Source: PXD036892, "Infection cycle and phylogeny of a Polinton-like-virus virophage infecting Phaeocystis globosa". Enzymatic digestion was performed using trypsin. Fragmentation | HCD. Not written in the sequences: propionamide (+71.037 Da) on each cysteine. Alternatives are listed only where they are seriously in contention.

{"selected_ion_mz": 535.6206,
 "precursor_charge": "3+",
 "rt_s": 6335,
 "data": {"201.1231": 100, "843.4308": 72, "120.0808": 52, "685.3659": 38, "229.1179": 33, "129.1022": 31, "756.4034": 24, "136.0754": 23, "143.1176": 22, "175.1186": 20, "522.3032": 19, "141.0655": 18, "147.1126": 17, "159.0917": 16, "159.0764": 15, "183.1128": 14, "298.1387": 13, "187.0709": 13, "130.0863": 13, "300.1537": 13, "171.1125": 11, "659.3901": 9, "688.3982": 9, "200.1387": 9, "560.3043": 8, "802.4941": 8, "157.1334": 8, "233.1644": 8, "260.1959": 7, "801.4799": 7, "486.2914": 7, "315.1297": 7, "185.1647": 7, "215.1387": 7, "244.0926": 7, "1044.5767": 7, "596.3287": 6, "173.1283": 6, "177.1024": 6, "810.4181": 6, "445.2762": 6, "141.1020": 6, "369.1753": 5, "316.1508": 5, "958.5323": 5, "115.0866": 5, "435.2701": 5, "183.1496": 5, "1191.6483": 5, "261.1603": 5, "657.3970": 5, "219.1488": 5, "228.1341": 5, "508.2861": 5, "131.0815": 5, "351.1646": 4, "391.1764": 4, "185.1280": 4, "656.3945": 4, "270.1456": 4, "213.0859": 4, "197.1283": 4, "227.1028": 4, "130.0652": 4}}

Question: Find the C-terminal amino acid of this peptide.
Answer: Lysine, written K.

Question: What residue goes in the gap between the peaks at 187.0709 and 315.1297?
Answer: The difference is 128.0588, which corresponds to glutamine (Q), residue mass 128.0586.

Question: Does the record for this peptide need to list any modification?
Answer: No, nothing to report.

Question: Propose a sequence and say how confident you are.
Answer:
1. ADQVFGWLKDGQLK 99%

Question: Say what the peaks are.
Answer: 120.08 F immonium, 129.10 y1-H2O, 147.11 y1, 159.09 W immonium, 159.08 a2, 187.07 b2, 130.09 y1-NH3, 688.40 y6, 560.30 y5, 260.20 y2, 801.48 y7, 315.13 b3, 1044.58 y9, 596.33 y10²⁺, 445.28 y4, 1191.65 y10, 391.18 internal-FGW
Probable second peptide in the scan: DLSAYSFLR, charge 2, m/z 536.28; its peaks: 175.12 y1, 229.12 b2, 316.15 b3, 435.27 y3, 522.30 y4, 685.37 y5, 756.40 y6, 843.43 y7